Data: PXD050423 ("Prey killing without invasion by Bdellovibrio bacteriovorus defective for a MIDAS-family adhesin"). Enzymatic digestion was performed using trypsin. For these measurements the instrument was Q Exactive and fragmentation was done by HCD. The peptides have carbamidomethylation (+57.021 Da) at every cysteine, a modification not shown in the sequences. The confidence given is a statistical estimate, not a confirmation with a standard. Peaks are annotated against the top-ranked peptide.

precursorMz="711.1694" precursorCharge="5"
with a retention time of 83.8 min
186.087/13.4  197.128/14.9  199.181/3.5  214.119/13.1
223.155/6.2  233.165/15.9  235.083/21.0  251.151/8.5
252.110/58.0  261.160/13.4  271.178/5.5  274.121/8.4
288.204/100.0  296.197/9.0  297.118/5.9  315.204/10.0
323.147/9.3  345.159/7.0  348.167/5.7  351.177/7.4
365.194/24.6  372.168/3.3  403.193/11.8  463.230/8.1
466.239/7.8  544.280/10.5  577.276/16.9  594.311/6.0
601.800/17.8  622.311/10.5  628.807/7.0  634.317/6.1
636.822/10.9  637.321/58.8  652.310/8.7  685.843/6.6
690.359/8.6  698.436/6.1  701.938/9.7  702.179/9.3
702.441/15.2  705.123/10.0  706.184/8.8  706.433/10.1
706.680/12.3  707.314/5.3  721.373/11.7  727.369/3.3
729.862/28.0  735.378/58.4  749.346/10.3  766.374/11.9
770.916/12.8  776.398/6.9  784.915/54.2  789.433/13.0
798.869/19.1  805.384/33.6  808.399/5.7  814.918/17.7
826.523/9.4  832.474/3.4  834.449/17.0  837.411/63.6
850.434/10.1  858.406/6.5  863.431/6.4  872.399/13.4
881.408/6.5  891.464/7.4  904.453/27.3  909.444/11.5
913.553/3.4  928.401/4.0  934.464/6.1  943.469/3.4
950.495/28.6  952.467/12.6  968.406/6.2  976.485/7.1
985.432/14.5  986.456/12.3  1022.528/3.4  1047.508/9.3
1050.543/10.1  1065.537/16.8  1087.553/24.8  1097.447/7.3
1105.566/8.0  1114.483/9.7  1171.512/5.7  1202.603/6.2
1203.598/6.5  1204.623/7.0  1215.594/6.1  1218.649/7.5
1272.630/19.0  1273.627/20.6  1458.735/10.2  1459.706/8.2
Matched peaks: 288.204 -> y2 +LR; 637.321 -> y5 +YAD; 766.374 -> y6 +E; 837.411 -> y7 +A; 950.495 -> y8 +I; 1087.553 -> y9 +H; 544.280 -> y9++; 1215.594 -> y10 +Q; 1272.630 -> y11 +G; 636.822 -> y11++; 1458.735 -> y12 +W; 729.862 -> y12++; 814.918 -> y14++ +GI; 850.434 -> y15++ +A; 252.110 -> b2 +NH; 365.194 -> b3 +L; 466.239 -> b4 +T; 652.310 -> b6 +GE; 881.408 -> b8 +TQ; 1065.537 -> b10 +AL; 1202.603 -> b11 +H; 601.800 -> b11++; 1273.627 -> b12 +A; 685.843 -> b13++ +P; 735.378 -> b14++ +V; 784.915 -> b15++ +V; 834.449 -> b16++ +V; 891.464 -> b17++ +N; 1050.543 -> b30+++; 271.178 -> y2-NH3; 749.346 -> y6-NH3; 934.464 -> y17-NH3++; 235.083 -> b2-NH3; 348.167 -> b3-NH3; 1047.508 -> b10-H2O; 628.807 -> b12-NH3++; 776.398 -> b15-NH3++; 186.087 -> int NA; 197.128 -> int PV; 214.119 -> int VN; 223.155 -> int HL-CO; 251.151 -> int HL; 296.197 -> int PVV; 323.147 -> int GQH; 372.168 -> int WGQ; 1203.598 -> b11 isotope
Best candidate: NHLTGETQALHAPVVVNAAGIWGQHIAEYADLR, probability 0.99
Modifications: none
Error: +1.0 ppm
Matched intensity: 63%
Bond coverage: 25 of 32
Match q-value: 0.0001
Precursor neutral mass: 3550.811 Da